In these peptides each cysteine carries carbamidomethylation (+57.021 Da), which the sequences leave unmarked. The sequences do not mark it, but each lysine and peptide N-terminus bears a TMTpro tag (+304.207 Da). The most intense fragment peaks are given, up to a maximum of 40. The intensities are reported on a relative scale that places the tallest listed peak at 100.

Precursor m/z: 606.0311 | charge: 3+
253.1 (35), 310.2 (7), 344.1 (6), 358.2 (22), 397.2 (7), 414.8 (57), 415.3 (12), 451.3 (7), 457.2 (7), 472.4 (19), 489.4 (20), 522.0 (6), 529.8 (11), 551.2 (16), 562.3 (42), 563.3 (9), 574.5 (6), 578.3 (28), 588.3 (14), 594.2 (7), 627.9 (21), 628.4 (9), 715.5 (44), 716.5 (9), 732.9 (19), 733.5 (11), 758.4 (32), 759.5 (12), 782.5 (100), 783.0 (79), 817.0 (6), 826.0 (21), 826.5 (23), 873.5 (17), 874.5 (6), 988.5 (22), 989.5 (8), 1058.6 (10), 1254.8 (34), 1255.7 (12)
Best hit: LAILLDDPVPLVSF
Match confidence: confident, 99%
Not ruled out: none in contention
Modified residues: only the fixed ones; Elemental formula: C81[13C]7H143N15[15N]2O23; Precursor error: -0.2 ppm; Intensity explained: 72%; Protein: Probable nitronate monooxygenase (KY5_2668c, A0A291Q843); Organism: Streptomyces formicae; Termini: one end was not made by the enzyme
Matched peaks:
y2 253.1
b5++ 414.8
b6++ or b2-NH3 472.4
b2 489.4
b7++ 529.8
y5 562.3
y5 isotope 563.3
a3 574.5
b8++ 578.3
b9++ 627.9
b4 715.5
b4 isotope 716.5
b11++ 732.9
y7 758.4
y7 isotope 759.5
b12++ 782.5
b13-H2O++ 817.0
b13++ 826.0
y8 873.5
y8 isotope 874.5
y9 988.5
y9 isotope 989.5
b7 1058.6
b9 1254.8
b9 isotope 1255.7

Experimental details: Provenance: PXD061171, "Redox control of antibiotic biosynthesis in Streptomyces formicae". The biological material was derived from Streptomyces formicae. Recorded for this sample: material: whole-cell biomass; medium: SFM agar; time: 5 days growth. Protein digestion was performed with trypsin. Instrument: Orbitrap Eclipse (fragmentation by CID). Low-resolution MS/MS; allow 0.5 m/z on fragment masses.